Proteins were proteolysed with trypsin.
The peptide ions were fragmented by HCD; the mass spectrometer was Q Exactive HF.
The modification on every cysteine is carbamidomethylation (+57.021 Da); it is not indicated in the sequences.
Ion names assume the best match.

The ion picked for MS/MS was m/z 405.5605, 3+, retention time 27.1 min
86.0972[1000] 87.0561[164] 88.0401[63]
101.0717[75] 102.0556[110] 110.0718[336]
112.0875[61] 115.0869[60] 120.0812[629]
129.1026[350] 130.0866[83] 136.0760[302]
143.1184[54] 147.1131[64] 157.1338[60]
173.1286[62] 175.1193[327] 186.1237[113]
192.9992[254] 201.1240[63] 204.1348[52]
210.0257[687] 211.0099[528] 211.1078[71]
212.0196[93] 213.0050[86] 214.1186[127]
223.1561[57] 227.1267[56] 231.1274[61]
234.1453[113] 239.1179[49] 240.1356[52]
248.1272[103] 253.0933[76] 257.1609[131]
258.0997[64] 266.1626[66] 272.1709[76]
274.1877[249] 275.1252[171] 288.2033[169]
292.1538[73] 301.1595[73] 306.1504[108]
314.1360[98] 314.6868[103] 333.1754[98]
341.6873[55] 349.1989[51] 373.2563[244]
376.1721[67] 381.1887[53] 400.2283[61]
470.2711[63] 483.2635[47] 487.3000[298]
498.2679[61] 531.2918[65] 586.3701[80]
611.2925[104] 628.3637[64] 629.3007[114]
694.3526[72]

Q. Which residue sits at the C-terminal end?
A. It is arginine (R).

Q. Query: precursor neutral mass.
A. M = (m/z − 1.00728) × 3 = 1213.660 Da.

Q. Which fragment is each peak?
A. 175.1193 (y1 +R), 274.1877 (y2 +V), 373.2563 (y3 +V), 487.3000 (y4 +N), 586.3701 (y5 +V), 266.1626 (b2 +KH), 381.1887 (b3 +D), 629.3007 (b5 +FT), 257.1609 (y2-NH3), 470.2711 (y4-NH3), 611.2925 (b5-H2O), 306.1504 (b5-H2O++), 87.0561 (imm(N)), 88.0401 (imm(D)), 110.0718 (imm(H)), 112.0875 (imm(R-NH3)), 120.0812 (imm(F))

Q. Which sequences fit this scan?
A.
- KHDFTVNVVR (near certain)

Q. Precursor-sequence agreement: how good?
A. Calc. m/z 405.5595, error +2.4 ppm.

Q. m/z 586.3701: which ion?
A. The peak at m/z 586.3701 is the ion y5, which here means the last 5 residues (VNVVR), charge 1+.

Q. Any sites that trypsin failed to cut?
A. 1; cleavage was missed after K1.